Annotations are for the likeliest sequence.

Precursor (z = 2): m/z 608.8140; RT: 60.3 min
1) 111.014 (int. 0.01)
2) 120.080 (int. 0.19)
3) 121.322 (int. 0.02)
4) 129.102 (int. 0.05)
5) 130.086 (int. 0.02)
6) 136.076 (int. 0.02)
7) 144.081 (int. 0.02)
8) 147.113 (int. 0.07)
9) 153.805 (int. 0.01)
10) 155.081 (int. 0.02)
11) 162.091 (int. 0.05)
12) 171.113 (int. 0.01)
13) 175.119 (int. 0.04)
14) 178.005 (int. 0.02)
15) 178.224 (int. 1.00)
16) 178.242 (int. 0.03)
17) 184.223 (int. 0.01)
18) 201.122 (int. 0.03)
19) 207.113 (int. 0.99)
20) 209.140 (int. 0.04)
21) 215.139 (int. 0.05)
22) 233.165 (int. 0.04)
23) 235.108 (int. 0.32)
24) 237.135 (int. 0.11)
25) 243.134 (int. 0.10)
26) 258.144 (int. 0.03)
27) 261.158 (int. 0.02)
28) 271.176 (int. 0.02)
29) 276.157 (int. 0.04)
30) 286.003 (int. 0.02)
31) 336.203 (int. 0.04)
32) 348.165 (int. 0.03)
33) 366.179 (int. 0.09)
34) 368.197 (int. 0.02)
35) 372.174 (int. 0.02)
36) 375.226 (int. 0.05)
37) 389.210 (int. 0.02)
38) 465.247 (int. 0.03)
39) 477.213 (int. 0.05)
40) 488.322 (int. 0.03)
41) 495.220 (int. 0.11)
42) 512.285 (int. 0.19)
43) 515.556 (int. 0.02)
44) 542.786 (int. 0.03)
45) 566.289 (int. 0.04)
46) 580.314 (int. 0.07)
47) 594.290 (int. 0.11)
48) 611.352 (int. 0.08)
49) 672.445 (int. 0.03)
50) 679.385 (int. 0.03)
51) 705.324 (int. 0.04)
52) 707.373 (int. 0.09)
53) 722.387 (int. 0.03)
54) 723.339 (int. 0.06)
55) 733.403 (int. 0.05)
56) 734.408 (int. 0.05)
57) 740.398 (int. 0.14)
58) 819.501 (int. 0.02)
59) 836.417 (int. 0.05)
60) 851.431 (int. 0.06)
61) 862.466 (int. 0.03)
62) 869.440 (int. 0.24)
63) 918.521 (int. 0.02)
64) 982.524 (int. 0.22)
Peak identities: 207.113 a2; 235.108 b2; 869.440 y7; 982.524 y8; 120.080 immonium F; 512.285 y4; 740.398 y6; 495.220 EEVH internal; 237.135 VH internal; 243.134 LE internal; 366.179 EVH internal; 611.352 y5; 147.113 y1; 851.431 y7-H2O; 375.226 y3; 129.102 y1-H2O; 215.139 LE-CO internal; 336.203 VHV internal; 209.140 VH-CO internal; 276.157 y2; 258.144 y2-H2O; 722.387 y6-H2O; 465.247 EVHV internal; 130.086 y1-NH3
What it could be: {"SFLEEVHVEK": "secure, 99%"}
Modified residues: none
Chemical formula: C55H85N13O18
Bond coverage: 8 of 9
Stretches of unproven order: S1-F2

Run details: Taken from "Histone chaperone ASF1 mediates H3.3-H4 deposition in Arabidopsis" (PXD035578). The specimen is from Arabidopsis thaliana. Recorded for this sample: strain: Col-0; method: IP-MS, 140 min gradient, Orbitrap. The digesting enzyme was trypsin. Fragmentation mode: HCD.